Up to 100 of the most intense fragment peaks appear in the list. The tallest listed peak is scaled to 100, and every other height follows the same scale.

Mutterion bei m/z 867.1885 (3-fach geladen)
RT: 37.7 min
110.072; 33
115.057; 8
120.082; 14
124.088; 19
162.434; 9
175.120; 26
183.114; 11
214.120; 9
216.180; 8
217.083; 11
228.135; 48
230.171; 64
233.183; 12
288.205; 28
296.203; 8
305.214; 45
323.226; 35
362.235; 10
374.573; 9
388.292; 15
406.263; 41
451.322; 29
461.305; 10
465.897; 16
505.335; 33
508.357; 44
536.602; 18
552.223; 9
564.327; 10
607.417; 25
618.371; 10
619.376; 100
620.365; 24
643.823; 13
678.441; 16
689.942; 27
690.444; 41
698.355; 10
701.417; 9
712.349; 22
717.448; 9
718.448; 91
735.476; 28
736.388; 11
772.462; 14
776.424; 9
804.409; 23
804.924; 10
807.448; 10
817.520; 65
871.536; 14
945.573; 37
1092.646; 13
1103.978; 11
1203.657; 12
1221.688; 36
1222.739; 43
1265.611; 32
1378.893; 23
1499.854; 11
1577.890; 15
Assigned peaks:
- Imm-F, 120.082
- internal VN, 214.120
- internal VQ, 228.135
- cleaved tag, 305.214
- b1, 406.263
- y1, 451.322
- b2, 505.335
- y3, 607.417
- b3, 619.376
- y4, 678.441
- y8²⁺, 689.942
- y8²⁺ isotope, 690.444
- b4-NH3, 701.417
- b4, 718.448
- y5, 735.476
- b5, 817.520
- internal PNK(tmtpro)GAV, 871.536
- b6, 945.573
- b7, 1092.646
- b8, 1221.688
- y8, 1378.893
Possible sequences:
- (tmtpro)-TVNVVQFEPNK(tmtpro)GAVGK(tmtpro): 99%
PTMs: a TMTpro tag on the N-terminus, a TMTpro tag on K11 and a TMTpro tag on K16
Molecular formula: C99[13C]21H198N24[15N]6O32
Theoretical neutral mass: 2598.5315 Da
Precursor mass error: +4.7 ppm
Intensity explained: 51%
Precursor neutral mass: 2598.544 Da
Residues the ladder does not order: P9-K11, V14-G15

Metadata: Taxonomy: Mus musculus. Sample conditions: material: medial prefrontal cortex. Proteins were proteolysed with trypsin. MS instrument: Orbitrap Fusion Lumos.